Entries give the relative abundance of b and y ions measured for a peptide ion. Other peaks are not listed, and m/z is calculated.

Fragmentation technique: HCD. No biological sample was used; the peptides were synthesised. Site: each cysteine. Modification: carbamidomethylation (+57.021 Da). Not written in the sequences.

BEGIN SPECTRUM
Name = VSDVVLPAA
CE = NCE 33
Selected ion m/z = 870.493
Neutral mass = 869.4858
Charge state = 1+
- 401.203   100 <b(4)>
- 258.145   55 <y(3)>
- 302.135   51 <b(3)>
- 500.271   30 <b(5)>
- 371.229   22 <y(4)>
- 613.356   7 <b(6)>
- 187.108   6 <b(2)>
- 161.092   2 <y(2)>
- 781.445   1 <b(8)>
END SPECTRUM

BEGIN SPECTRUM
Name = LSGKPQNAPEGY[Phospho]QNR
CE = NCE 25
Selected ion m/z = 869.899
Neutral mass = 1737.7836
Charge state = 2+
- 1353.558   100 <y(11)>
- 943.367   54 <y(7)>
- 769.841   41 <y(13)^2>
- 677.283   33 <y(11)^2>
- 386.240   28 <b(4)>
- 796.431   28 <b(8)>
- 1014.404   19 <y(8)>
- 717.272   12 <y(5)>
- 813.357   12 <y(14)^2>
- 725.394   9 <b(7)>
- 741.330   9 <y(12)^2>
- 1022.527   8 <b(10)>
- 1128.447   8 <y(9)>
- 175.119   6 <y(1)>
- 611.351   3 <b(6)>
- 289.162   2 <y(2)>
- 417.220   2 <y(3)>
- 483.293   2 <b(5)>
END SPECTRUM

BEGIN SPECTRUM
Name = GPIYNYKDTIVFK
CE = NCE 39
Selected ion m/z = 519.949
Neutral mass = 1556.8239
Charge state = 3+
- 155.081   100 <b(2)>
- 294.181   92 <y(2)>
- 147.113   64 <y(1)>
- 722.408   32 <y(6)>
- 393.250   28 <y(3)>
- 645.840   26 <y(10)^2>
- 850.503   22 <y(7)>
- 564.308   15 <y(9)^2>
- 1013.567   15 <y(8)>
- 607.381   14 <y(5)>
- 702.382   13 <y(11)^2>
- 268.166   9 <b(3)>
- 506.334   9 <y(4)>
- 1127.609   8 <y(9)>
- 507.287   7 <y(8)^2>
- 425.755   6 <y(7)^2>
- 1052.505   2 <b(9)>
- 1290.673   2 <y(10)>
- 431.229   1 <b(4)>
- 526.756   1 <b(9)^2>
- 708.335   1 <b(6)>
END SPECTRUM

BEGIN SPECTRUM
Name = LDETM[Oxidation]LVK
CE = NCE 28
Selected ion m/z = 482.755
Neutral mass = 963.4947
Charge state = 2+
- 851.418   100 <y(7)>
- 736.391   75 <y(6)>
- 229.118   44 <b(2)>
- 607.348   24 <y(5)>
- 147.113   16 <y(1)>
- 506.301   7 <y(4)>
- 246.181   6 <y(2)>
- 358.161   5 <b(3)>
- 606.244   5 <b(5)>
- 359.265   4 <y(3)>
- 818.396   3 <b(7)>
END SPECTRUM

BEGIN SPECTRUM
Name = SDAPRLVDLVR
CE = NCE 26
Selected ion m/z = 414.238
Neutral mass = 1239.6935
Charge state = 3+
- 519.825   100 <y(9)^2>
- 484.306   62 <y(8)^2>
- 577.338   35 <y(10)^2>
- 203.066   23 <b(2)>
- 502.298   12 <y(4)>
- 387.271   10 <y(3)>
- 175.119   4 <y(1)>
- 274.103   3 <b(3)>
- 274.187   3 <y(2)>
- 435.780   2 <y(7)^2>
- 640.341   2 <b(6)>
- 601.367   1 <y(5)>
END SPECTRUM

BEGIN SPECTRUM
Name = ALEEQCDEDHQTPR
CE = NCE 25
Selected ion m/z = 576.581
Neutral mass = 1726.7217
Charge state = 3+
- 772.308   100 <y(12)^2>
- 707.786   35 <y(11)^2>
- 185.128   22 <b(2)>
- 579.236   17 <y(9)^2>
- 643.265   15 <y(10)^2>
- 314.171   5 <b(3)>
- 499.220   5 <y(8)^2>
- 272.172   3 <y(2)>
- 373.219   3 <y(3)>
- 828.850   3 <y(13)^2>
- 443.214   2 <b(4)>
- 501.278   2 <y(4)>
- 638.337   2 <y(5)>
- 319.672   1 <y(5)^2>
- 377.186   1 <y(6)^2>
- 441.707   1 <y(7)^2>
- 753.364   1 <y(6)>
- 997.433   1 <y(8)>
- 1157.464   1 <y(9)>
END SPECTRUM

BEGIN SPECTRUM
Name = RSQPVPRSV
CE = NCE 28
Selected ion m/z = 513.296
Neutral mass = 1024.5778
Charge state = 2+
- 568.320   100 <b(5)>
- 411.241   78 <b(7)^2>
- 869.484   29 <y(8)>
- 654.393   27 <y(6)>
- 454.757   23 <b(8)^2>
- 372.199   15 <b(3)>
- 205.118   10 <y(2)>
- 458.272   8 <y(4)>
- 782.452   8 <y(7)>
- 244.140   7 <b(2)>
- 118.086   4 <y(1)>
- 284.664   3 <b(5)^2>
END SPECTRUM

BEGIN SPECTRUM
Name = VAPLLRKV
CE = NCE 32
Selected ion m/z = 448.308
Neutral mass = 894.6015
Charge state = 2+
- 363.255   100 <y(6)^2>
- 725.503   50 <y(6)>
- 515.366   29 <y(4)>
- 628.450   28 <y(5)>
- 398.774   11 <y(7)^2>
- 171.113   10 <b(2)>
- 796.540   4 <y(7)>
- 402.282   3 <y(3)>
- 314.729   2 <y(5)^2>
- 118.086   1 <y(1)>
- 246.181   1 <y(2)>
END SPECTRUM